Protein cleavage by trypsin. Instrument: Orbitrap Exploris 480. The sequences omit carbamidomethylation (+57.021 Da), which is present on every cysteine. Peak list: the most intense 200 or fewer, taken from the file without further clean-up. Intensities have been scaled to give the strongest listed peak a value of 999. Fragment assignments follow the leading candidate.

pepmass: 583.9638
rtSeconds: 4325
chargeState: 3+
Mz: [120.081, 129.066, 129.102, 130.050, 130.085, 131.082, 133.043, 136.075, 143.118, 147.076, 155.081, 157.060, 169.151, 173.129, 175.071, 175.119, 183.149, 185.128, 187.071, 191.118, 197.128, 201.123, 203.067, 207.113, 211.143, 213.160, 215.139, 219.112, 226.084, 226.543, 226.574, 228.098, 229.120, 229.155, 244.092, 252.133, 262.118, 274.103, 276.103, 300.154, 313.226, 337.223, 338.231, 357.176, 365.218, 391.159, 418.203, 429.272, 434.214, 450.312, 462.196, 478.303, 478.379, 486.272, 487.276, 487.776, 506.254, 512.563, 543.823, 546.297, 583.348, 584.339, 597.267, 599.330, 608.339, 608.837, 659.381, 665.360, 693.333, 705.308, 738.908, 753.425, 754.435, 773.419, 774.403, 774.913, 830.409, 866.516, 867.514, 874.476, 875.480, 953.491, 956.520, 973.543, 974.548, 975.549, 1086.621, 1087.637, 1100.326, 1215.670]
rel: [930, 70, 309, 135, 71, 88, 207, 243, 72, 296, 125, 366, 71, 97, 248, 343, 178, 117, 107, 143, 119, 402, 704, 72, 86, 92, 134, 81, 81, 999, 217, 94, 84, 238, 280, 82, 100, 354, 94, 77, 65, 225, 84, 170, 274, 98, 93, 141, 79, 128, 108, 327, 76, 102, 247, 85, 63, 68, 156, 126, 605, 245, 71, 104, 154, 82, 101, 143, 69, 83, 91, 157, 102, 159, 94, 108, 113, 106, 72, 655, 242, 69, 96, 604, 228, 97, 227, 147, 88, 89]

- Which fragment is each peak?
  175.12 y1 | 418.20 y3 | 546.30 y4 | 659.38 y5 | 773.42 y6 | 874.48 y7 | 973.54 y8 | 487.28 y8++ | 1086.62 y9 | 543.82 y9++ | 1215.67 y10 | 608.34 y10++ | 665.36 y11++ | 738.91 y12++ | 774.40 y13++ | 203.07 b2 | 274.10 b3 | 956.52 y8-NH3 | 599.33 y10-H2O++ | 175.07 a2 | 357.18 int(NEI) | 391.16 int(FNE) | 462.20 int(AFNE) | 120.08 imm(F) | 487.78 y8++ isotope | 608.84 y10++ isotope | 875.48 y7 isotope | 974.55 y8 isotope | 975.55 y8 2nd isotope

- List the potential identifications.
  1. SDAFNEIVTNLKNER	0.99

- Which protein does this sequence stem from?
  PpiC domain-containing protein (CBS1_04910, A0ABX5QSI1), residues 302 to 316.

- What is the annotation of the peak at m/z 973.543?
  m/z 973.543 is labelled y8, which refers to the last 8 residues (VTNLKNER), charge 1+.